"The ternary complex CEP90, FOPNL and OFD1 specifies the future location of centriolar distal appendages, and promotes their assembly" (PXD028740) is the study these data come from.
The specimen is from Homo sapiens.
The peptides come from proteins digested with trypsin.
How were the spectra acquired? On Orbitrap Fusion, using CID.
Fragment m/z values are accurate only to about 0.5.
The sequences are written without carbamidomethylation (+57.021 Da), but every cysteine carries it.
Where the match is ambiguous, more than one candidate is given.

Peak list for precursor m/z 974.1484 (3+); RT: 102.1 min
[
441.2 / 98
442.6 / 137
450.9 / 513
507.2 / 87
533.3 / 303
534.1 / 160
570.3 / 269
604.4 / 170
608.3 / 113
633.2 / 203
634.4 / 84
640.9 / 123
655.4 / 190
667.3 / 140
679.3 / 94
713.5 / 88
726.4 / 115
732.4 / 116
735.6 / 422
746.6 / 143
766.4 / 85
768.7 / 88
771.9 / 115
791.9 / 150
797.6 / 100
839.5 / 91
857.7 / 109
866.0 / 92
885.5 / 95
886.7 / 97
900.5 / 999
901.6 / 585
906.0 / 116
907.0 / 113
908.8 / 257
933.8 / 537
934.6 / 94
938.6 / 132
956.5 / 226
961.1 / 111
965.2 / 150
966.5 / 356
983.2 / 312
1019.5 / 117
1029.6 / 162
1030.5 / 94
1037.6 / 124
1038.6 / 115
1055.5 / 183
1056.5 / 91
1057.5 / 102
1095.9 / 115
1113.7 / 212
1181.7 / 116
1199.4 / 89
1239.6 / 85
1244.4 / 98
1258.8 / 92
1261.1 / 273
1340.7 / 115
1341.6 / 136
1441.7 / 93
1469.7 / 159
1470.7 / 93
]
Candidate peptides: {"ATVEPETEVVGPELPDDLEPQAAPTSTK": "90%"}
Modifications: none
Bonds covered: 9 of 27
From protein: DNA-directed RNA polymerase I subunit RPA34 (POLR1G, O15446)
Precursor neutral mass: 2919.423 Da
Specificity: one end was not made by the enzyme
Interpreted peaks: y9 = 900.5, y9 M+1 = 901.6, y18²⁺ = 933.8, y9²⁺ = 450.9, y14²⁺ = 735.6, y19²⁺ = 983.2, y5 = 533.3, y24²⁺ = 1261.1, b9 = 956.5, b10 = 1055.5, y6 = 604.4, y10 = 1029.6, y14 = 1469.7, y15²⁺ = 791.9, b9-H2O = 938.6, b10-H2O = 1037.6, b14²⁺ or y14-H2O²⁺ = 726.4, y10 M+1 = 1030.5, y14 M+1 = 1470.7, b8-H2O = 839.5, b10 M+1 = 1056.5, y12-H2O = 1239.6